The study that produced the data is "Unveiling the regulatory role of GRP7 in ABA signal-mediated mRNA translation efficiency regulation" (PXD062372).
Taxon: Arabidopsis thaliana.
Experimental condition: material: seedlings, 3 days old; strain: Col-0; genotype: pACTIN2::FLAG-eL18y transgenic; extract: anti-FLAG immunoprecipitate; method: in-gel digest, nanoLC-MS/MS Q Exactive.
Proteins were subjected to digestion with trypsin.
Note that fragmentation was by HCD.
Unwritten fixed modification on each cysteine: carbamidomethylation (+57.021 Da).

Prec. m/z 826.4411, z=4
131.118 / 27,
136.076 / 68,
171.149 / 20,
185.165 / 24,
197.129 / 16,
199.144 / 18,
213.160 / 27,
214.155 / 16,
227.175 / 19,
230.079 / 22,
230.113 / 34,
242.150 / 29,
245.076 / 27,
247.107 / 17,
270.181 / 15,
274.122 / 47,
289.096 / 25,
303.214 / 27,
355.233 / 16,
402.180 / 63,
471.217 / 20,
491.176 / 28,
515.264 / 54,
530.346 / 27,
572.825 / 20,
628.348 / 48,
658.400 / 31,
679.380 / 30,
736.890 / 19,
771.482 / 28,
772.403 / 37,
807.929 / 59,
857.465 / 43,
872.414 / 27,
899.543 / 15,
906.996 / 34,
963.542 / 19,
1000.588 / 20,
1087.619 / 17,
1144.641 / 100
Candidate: LCQLIDEYTQILVVAADNVGSTQLQNIRK (50%) or ICQLIDEYTQILVVAADNVGSTQLQNIRK (50%)
Leucine and isoleucine cannot be told apart here.
Observed mass: 3301.735 Da
Fragment matches for the first candidate:
- imm(Y), 136.076
- int VV-CO, 171.149
- int LV-CO, 185.165
- int VV, 199.144
- int LV, 213.160
- int QL-CO, 214.155
- int LI, 227.175
- int DN, 230.079
- int TQ, 230.113
- int QL, 242.150
- int DE, 245.076
- int VVA, 270.181
- b2, 274.122
- int CQ, 289.096
- y2, 303.214
- int QLI, 355.233
- b3, 402.180
- b4, 515.264
- y10++, 572.825
- b5, 628.348
- y5, 658.400
- y12++, 679.380
- y13++, 736.890
- y6, 771.482
- y15++, 807.929
- y16++, 857.465
- b7, 872.414
- y7, 899.543
- y17++, 906.996
- y18++, 963.542
- y8, 1000.588
- y9, 1087.619
- y10, 1144.641